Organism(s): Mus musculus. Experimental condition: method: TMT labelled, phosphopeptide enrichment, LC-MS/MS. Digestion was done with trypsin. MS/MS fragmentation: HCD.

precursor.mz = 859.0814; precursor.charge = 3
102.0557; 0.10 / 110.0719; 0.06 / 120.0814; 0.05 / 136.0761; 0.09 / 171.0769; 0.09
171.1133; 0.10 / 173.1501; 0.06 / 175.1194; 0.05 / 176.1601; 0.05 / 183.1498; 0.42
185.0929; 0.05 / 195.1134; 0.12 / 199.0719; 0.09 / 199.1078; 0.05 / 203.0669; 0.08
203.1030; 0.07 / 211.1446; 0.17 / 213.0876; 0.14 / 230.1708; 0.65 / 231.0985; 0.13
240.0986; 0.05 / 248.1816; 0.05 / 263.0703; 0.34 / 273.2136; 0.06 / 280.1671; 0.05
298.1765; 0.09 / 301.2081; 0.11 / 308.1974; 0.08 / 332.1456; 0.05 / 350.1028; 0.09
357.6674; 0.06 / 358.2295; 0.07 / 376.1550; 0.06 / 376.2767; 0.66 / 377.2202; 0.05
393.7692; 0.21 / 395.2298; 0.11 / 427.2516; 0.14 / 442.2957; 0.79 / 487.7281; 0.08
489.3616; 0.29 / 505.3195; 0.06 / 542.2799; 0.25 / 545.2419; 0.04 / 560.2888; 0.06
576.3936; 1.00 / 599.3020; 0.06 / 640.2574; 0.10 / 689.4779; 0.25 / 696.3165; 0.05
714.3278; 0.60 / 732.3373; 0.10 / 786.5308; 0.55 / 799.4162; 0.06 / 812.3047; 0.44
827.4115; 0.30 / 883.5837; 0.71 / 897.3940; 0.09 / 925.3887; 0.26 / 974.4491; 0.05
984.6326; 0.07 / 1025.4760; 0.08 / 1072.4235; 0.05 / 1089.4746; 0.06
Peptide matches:
- (+229.16)-AGS(+79.97)DGDIM(+15.99)DSSTETPPISIK(+229.16) [99%]
Elemental formula: C99[13C]8H178N23[15N]2O43PS; Monoisotopic mass: 2574.2178 Da; Precursor error: +1.8 ppm; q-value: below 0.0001; Source protein: Capping protein, Arp2/3 and myosin-I linker protein 2 (Carmil2, Q3V3V9); Neutral mass: 2574.222 Da; Residues the ladder does not order: S3-D4, G5-D6, D9-E13
Marked peaks: 376.2767 -> y1, 489.3616 -> y2, 576.3936 -> y3, 689.4779 -> y4, 786.5308 -> y5, 393.7692 -> y5 2+, 883.5837 -> y6, 442.2957 -> y6 2+, 984.6326 -> y7, 301.2081 -> b1, 358.2295 -> b2, 640.2574 -> b4, 812.3047 -> b6, 925.3887 -> b7, 1072.4235 -> b8, 427.2516 -> b3-H3PO4, 542.2799 -> b4-H3PO4, 599.3020 -> b5-H3PO4, 714.3278 -> b6-H3PO4, 827.4115 -> b7-H3PO4, 974.4491 -> b8-H3PO4, 1089.4746 -> b9-H3PO4, 273.2136 -> a1, 897.3940 -> a7, 171.1133 -> int TP-CO, 183.1498 -> int PI-CO, 195.1134 -> int PP, 199.1078 -> int TP, 203.0669 -> int DS, 203.1030 -> int TE-CO, 211.1446 -> int PI, 213.0876 -> int TE-H2O, 231.0985 -> int TE, 263.0703 -> int M(+15.99)D, 280.1671 -> int PIS-H2O, 298.1765 -> int PIS, 308.1974 -> int PPI, 332.1456 -> int TET, 350.1028 -> int M(+15.99)DS, 376.1550 -> int DIM(+15.99), 395.2298 -> int PPIS, 102.0557 -> Imm-E, 230.1708 -> intact tag